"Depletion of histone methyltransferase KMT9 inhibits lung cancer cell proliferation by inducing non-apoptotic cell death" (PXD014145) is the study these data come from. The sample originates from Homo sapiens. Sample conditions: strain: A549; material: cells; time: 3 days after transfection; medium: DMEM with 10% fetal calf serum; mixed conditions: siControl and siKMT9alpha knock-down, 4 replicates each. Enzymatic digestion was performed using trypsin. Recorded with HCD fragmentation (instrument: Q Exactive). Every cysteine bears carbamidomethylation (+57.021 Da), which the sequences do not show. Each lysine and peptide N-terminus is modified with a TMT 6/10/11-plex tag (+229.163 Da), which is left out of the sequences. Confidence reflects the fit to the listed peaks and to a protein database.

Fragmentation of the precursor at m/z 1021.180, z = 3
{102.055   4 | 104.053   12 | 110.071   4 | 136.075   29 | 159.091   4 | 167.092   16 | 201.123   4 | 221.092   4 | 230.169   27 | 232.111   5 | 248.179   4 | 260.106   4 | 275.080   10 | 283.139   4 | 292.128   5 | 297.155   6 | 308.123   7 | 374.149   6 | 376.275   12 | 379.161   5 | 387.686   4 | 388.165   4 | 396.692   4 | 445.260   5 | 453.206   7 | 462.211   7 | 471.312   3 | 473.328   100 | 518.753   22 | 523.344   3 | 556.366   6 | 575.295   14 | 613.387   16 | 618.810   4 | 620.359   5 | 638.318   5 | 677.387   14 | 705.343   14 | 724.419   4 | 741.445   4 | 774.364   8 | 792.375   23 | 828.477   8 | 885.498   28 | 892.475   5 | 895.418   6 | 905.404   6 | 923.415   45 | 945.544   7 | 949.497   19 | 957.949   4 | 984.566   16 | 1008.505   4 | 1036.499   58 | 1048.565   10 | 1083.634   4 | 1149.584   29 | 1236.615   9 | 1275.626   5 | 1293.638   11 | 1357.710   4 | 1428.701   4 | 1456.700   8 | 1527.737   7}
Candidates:
  SQMESMLISGYALNCVVGSQGM[+15.9949]PK (0.99)
Modified residues: oxidation on M22 | Calculated mass: 3060.5158 Da | Explained intensity: 83% | Bonds covered: 17 of 23 | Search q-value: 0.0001 | Protein match: T-complex protein 1 subunit alpha (TCP1, P17987) | Protein's organism: Homo sapiens
Peak annotations: 102.055 [imm(E)], 104.053 [imm(M)], 136.075 [imm(Y)], 201.123 [internal-IS], 221.092 [internal-GY], 230.169 [cleaved tag], 232.111 [internal-QM-CO], 260.106 [internal-QM], 275.080 [internal-NC], 292.128 [internal-GYA], 308.123 [internal-SGY], 374.149 [internal-NCV], 376.275 [y1], 379.161 [internal-SGYA], 388.165 [internal-LNC], 445.260 [b2], 473.328 [y2], 556.366 [y3-CH4SO], 613.387 [y4-CH4SO], 620.359 [y3], 677.387 [y4], 705.343 [b4], 741.445 [y5-CH4SO], 774.364 [b5-H2O], 792.375 [b5], 828.477 [y6-CH4SO], 885.498 [y7-CH4SO], 892.475 [y6], 895.418 [a6], 905.404 [b6-H2O], 923.415 [b6], 949.497 [y7], 984.566 [y8-CH4SO], 1008.505 [a7], 1036.499 [b7], 1048.565 [y8], 1083.634 [y9-CH4SO], 1149.584 [b8], 1236.615 [b9], 1275.626 [b10-H2O], 1293.638 [b10], 1357.710 [y11-CH4SO], 1428.701 [a11], 1456.700 [b11], 1527.737 [b12]